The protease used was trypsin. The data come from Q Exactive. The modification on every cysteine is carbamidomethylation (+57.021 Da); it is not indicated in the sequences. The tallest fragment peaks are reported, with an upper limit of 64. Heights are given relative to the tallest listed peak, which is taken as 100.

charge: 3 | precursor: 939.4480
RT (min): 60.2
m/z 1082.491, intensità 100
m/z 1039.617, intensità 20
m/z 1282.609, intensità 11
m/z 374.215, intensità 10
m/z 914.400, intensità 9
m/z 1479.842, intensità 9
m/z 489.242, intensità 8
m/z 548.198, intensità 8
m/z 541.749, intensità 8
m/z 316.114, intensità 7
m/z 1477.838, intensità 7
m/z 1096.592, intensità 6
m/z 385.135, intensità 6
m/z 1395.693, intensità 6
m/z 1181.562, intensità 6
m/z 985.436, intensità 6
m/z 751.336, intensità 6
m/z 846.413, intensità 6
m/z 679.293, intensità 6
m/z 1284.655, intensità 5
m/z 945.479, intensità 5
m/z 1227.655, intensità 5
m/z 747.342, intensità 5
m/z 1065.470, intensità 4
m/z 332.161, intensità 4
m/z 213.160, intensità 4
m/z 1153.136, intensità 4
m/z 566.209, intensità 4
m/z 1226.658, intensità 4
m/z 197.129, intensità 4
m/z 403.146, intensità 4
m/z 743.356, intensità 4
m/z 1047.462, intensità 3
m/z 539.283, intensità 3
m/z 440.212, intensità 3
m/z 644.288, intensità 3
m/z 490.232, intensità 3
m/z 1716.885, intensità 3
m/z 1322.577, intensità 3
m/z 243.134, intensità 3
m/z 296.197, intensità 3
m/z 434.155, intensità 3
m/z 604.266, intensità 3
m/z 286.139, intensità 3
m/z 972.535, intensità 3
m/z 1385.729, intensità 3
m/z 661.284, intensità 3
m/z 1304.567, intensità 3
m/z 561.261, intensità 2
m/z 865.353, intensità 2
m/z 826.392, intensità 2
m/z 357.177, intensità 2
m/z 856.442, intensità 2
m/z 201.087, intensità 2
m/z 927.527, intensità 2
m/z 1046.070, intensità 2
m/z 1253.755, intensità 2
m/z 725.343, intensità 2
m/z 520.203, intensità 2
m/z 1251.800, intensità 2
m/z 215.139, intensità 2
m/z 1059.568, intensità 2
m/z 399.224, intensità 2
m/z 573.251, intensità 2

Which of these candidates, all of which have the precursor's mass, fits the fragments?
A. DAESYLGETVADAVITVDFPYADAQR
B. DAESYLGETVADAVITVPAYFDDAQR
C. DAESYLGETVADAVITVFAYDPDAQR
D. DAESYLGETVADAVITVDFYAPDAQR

Select B (DAESYLGETVADAVITVPAYFDDAQR). Looking at matched b and y ions, we get 14 for A, 18 for B, 14 for C and 14 for D.

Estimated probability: 0.99
Fragment assignments:
197.129  int(VP)
201.087  int(AE)
213.160  int(VI)
215.139  int(IT)
286.139  int(VAD)
316.114  b3
332.161  int(PAY)
357.177  int(VADA)
374.215  y3
385.135  b4-H2O
399.224  int(DAVI)
403.146  b4
489.242  y4
541.749  y9 2+
548.198  b5-H2O
566.209  b5
604.266  y5
661.284  b6-H2O
679.293  b6
751.336  y6
865.353  b8
914.400  y7
985.436  y8
1047.462  b10-H2O
1065.470  b10
1082.491  y9
1181.562  y10
1282.609  y11
1304.567  b13-H2O
1322.577  b13
1395.693  y12